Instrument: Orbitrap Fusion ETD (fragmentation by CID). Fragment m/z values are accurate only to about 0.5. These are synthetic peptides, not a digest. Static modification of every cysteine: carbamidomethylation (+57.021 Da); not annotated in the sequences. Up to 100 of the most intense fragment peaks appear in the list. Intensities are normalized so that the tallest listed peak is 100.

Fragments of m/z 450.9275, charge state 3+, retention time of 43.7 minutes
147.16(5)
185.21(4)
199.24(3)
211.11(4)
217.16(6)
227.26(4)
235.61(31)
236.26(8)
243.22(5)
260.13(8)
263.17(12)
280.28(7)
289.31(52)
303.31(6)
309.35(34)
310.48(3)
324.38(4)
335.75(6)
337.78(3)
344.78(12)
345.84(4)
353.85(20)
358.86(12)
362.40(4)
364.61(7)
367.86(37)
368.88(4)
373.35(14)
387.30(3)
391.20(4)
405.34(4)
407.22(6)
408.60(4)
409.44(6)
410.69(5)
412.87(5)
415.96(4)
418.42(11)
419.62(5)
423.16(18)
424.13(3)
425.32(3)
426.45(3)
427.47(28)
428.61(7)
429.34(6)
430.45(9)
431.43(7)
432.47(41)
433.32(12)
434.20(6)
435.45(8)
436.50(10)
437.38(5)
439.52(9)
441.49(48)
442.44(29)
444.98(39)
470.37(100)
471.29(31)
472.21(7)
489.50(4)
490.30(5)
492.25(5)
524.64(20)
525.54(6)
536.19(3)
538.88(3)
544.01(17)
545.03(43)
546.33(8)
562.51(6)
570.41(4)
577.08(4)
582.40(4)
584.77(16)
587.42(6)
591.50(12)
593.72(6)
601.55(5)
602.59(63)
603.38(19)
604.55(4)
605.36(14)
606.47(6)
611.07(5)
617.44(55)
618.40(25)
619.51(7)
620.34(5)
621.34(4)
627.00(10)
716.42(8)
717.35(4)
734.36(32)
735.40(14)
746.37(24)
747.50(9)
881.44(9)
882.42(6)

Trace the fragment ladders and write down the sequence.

At charge 3+, a precursor m/z of 450.9275 gives a neutral mass of 1349.761 Da.

y ladder (C-terminus first), start = water + proton (19.018):
y1 147.16: +128.14 = K/Q
y2 260.13: +112.97 = L/I
y3 373.35: +113.22 = L/I
y4 470.37: +97.02 = P
y5 617.44: +147.07 = F
y6 746.37: +128.93 = E
Last y ion to whole peptide (MH+): 604.40 = a gap (residues unknown)

With a proton (1.007) as the starting point, the b ladder from the N-terminus reads:
b2 263.17: +262.16 = maybe D + F, or D + M(+15.99), or M + M, or V + Y; order not shown
b3 391.20: +128.03 = K/Q
b4 492.25: +101.05 = T
b5 605.36: +113.11 = L/I
b6 734.36: +129.00 = E
b7 881.44: +147.08 = F

The steps fix [gap 262.16](K/Q)TLEFPLL(K/Q), where a mass stands for residues that they leave open. L = Leu or Ile.

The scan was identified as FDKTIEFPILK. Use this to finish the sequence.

FD weighs 262.095, for the gap of 262.16.
Whole peptide: calculated 1349.759 Da, measured 1349.761.

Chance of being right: 99%
Interpreted peaks: 147.16 is y1, 235.61 is y4(2+), 243.22 is y2-NH3, 260.13 is y2, 263.17 is b2, 309.35 is y5(2+), 358.86 is b6-H2O(2+), 367.86 is b6(2+), 373.35 is y3, 391.20 is b3, 430.45 is y7(2+), 432.47 is b7-H2O(2+), 441.49 is b7(2+), 444.98 is p-H2O(3+), 470.37 is y4, 471.29 is y4 isotope, 492.25 is b4, 545.03 is y9(2+), 546.33 is b9(2+), 602.59 is y10(2+), 605.36 is b5, 606.47 is b5 isotope, 617.44 is y5, 618.40 is y5 isotope, 734.36 is b6, 735.40 is b6 isotope, 746.37 is y6, 747.50 is y6 isotope, 881.44 is b7, 882.42 is b7 isotope